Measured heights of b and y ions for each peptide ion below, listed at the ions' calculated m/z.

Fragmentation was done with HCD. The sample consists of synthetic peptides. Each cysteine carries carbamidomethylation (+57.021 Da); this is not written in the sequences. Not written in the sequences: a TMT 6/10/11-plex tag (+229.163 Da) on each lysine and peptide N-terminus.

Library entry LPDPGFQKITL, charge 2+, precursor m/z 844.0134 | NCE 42
233.150 2 y2
343.254 100 b1
440.307 4 b2
555.334 57 b3
566.850 2 y8^2+
671.400 4 b8^2+
703.492 10 y4
709.408 2 b5
727.942 1 b9^2+
831.550 6 y5
856.477 2 b6
978.619 3 y6
984.535 2 b7
1035.640 3 y7
1132.693 25 y8
1247.720 1 y9
1344.772 4 y10

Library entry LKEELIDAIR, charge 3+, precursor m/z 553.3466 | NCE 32
175.119 23 y1
343.254 3 b1
350.760 3 b2^2+
359.240 40 y3
415.281 8 b3^2+
474.267 2 y4
479.802 14 b4^2+
536.344 13 b5^2+
587.351 3 y5
592.886 7 b6^2+
650.400 100 b7^2+
658.393 7 y9^2+
685.918 41 b8^2+
700.435 5 y6
742.460 16 b9^2+
829.478 4 y7
958.520 2 y8

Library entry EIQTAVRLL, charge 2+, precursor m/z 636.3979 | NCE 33
245.186 11 y2
359.213 56 b1
472.297 22 b2
514.309 100 b7^2+
570.851 22 b8^2+
600.355 22 b3
701.403 11 b4
772.440 33 b5
800.499 22 y7
871.509 11 b6
913.583 22 y8